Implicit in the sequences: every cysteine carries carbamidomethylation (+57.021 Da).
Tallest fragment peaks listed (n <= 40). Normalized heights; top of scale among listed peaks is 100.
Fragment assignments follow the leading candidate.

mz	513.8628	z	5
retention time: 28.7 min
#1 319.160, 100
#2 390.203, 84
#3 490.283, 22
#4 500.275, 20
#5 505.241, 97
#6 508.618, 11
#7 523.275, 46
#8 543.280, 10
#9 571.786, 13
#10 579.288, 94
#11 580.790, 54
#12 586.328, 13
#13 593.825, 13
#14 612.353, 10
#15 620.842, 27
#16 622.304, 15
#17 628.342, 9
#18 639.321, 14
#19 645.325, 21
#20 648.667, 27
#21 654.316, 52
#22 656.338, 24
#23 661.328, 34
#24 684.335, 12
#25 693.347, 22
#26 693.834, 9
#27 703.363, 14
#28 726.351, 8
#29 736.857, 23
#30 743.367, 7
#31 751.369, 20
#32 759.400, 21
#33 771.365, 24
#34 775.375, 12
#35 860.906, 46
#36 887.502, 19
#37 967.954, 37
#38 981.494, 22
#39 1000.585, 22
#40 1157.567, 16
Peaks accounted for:
* 505.24 = y5
* 523.28 = y10++
* 571.79 = y11-H2O++
* 580.79 = y11++
* 586.33 = b11++
* 620.84 = b12-H2O++
* 661.33 = y7
* 703.36 = b13++
* 775.38 = y22+++
* 887.50 = b8
* 981.49 = b18++
* 1000.59 = b9
Leading candidate: IKTDKPFGINGSM[Oxidation]DLRDGVDASGR, probability 0.90
Mass error: +4.8 ppm | Bond coverage: 9 of 23 | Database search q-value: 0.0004

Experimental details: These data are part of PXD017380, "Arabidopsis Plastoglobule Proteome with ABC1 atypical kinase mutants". The sample derives from Arabidopsis thaliana. Recorded for this sample: strain: Col-0; time: 2.5 weeks growth; medium: soil, 16 hour photoperiod. The digest was prepared with trypsin. The mass spectrometer was Q Exactive.